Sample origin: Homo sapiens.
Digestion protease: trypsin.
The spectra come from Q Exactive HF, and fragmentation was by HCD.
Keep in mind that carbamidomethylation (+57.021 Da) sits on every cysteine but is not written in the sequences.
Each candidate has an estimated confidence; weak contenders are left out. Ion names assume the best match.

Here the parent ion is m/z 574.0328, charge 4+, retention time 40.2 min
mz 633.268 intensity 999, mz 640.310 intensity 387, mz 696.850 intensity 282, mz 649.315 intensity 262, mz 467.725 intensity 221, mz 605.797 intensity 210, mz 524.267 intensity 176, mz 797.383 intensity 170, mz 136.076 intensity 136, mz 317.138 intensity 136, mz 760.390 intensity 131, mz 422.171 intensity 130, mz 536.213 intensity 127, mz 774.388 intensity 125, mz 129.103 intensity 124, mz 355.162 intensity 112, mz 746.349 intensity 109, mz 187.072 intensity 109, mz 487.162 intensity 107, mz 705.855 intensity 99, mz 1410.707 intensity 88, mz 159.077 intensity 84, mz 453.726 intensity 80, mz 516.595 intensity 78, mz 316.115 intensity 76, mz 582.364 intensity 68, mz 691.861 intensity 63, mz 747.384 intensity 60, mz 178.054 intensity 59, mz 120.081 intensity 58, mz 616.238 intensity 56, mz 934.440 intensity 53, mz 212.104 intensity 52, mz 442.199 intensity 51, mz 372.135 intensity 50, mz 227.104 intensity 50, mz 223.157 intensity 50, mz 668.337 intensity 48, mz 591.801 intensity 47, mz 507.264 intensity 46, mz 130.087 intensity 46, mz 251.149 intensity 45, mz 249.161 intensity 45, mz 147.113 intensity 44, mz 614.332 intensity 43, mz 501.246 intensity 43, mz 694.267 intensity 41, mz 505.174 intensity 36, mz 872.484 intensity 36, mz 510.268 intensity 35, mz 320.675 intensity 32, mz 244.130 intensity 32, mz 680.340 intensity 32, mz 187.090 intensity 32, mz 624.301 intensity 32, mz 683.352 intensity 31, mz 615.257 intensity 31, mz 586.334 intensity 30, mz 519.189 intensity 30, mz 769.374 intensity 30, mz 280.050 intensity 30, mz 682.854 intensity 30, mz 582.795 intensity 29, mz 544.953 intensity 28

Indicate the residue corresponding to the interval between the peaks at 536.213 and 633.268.
That is a gap of 97.055, so it matches proline (P) (residue mass 97.053).

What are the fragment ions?
m/z 633.268: y5+
m/z 640.310: b11-H2O++
m/z 696.850: b12-H2O++
m/z 649.315: b11++
m/z 467.725: b8++
m/z 605.797: b10++
m/z 524.267: b9++
m/z 797.383: b7+
m/z 136.076: Y immonium
m/z 317.138: y5++
m/z 422.171: y3+
m/z 536.213: y4+
m/z 774.388: b13++
m/z 129.103: y1-H2O+
m/z 746.349: y6+
m/z 487.162: PNCD internal
m/z 705.855: b12++
m/z 1410.707: b12+
m/z 516.595: b13+++
m/z 616.238: y5-NH3+
m/z 934.440: b8+
m/z 212.104: PN internal
m/z 372.135: PNC internal
m/z 223.157: HL-CO internal
m/z 668.337: b6+
m/z 130.087: y1-NH3+
m/z 251.149: HL internal
m/z 147.113: y1+
m/z 501.246: HLYS internal
m/z 244.130: y2-H2O+
m/z 680.340: y11++
m/z 615.257: y5-H2O+
m/z 519.189: y4-NH3+

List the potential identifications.
DERGPLEHLYSLHIPNCDK
Probability correct: 99%

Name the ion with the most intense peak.
It is y5+ at m/z 633.268: the last 5 residues (PNCDK), charge 1+.

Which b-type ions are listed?
b6, b7, b8, b9, b10, b11, b12 and b13.